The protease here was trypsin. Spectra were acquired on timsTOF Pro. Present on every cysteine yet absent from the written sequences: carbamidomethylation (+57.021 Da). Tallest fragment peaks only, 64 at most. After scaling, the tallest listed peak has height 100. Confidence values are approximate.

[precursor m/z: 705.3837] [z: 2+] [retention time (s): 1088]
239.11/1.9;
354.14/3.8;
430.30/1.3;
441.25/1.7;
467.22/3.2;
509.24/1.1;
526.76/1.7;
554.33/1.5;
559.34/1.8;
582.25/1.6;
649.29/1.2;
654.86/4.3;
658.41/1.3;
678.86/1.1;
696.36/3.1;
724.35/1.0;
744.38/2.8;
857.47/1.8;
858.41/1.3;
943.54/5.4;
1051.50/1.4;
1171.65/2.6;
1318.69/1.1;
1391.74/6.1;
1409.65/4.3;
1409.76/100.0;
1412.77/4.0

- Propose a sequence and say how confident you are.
  THDIN(deam)GLVEAIVK (high)

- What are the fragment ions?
  239.11 [b2] | 354.14 [b3] | 430.30 [y4] | 467.22 [b4] | 559.34 [y5] | 582.25 [b5] | 654.86 [y12(2+)] | 658.41 [y6] | 943.54 [y9] | 1051.50 [b10] | 1171.65 [y11] | 1409.76 [precursor]

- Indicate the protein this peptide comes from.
  uroporphyrinogen-III C-methyltransferase (Amuc_0896, B2UQJ4), residues 490 to 502.

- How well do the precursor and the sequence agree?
  That is an error of -2.4 ppm, since the calculated m/z is 705.3854.